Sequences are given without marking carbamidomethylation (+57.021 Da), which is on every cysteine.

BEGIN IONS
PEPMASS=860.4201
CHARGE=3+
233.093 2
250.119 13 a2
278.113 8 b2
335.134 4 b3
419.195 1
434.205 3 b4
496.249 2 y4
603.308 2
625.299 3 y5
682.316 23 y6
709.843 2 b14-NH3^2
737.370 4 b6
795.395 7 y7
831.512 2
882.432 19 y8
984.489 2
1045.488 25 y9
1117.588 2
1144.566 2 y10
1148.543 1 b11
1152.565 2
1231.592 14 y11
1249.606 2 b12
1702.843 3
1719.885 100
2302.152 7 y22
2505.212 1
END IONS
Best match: NYGVFRPGEGATVSVYSIGESSFR
Certainty: confident, 99%
PTMs: none
Molecular formula: C115H171N31O37
Matched intensity: 55%
Backbone bonds with an ion: 14 of 23
Protein match: Uncharacterized protein (NVIE_018560, A0A060HRG3)
Residues: 169-192
Organism: Nitrososphaera viennensis
Measured neutral mass: 2578.238 Da
Stretches of unproven order: N1-Y2, F5-R6, P7-A11, S21-R24

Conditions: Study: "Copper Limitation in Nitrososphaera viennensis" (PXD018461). Biological source: Nitrososphaera viennensis EN76. Recorded for this sample: strain: EN76; material: cells; treatment: copper limitation (TETA chelator); time: 13 days; extract: TRIzol protein extract. Digestion protease: trypsin. Source instrument: Q Exactive Plus. Fragments with a clear isotope pattern were recalculated as singly charged ions.